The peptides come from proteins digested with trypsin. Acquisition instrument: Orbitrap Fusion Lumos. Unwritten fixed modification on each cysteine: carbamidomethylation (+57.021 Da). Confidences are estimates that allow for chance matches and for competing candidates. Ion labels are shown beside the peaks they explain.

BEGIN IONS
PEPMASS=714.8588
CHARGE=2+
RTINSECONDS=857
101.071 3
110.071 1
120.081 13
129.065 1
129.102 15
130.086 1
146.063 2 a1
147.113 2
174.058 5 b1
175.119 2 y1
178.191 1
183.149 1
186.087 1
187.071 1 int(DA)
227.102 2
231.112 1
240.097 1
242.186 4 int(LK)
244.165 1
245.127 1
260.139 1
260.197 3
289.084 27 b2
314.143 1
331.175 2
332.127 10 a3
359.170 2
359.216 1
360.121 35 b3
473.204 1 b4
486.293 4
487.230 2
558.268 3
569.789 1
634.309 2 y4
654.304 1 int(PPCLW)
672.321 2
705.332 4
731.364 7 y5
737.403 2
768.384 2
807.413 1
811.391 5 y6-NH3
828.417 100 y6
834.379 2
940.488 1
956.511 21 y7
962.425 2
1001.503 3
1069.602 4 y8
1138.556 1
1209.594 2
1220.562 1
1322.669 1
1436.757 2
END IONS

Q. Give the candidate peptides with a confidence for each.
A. [Acetyl]-MDALKPPCLWR
Conf.: 0.99

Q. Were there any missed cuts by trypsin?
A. None present.

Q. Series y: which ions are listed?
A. y1, y4, y5, y6, y7 and y8.

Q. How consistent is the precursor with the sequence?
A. Calculated m/z 714.8600 implies an error of -1.6 ppm.

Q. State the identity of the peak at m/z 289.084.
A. Assignment for m/z 289.084: b2, i.e. the first 2 residues (MD), charge 1+.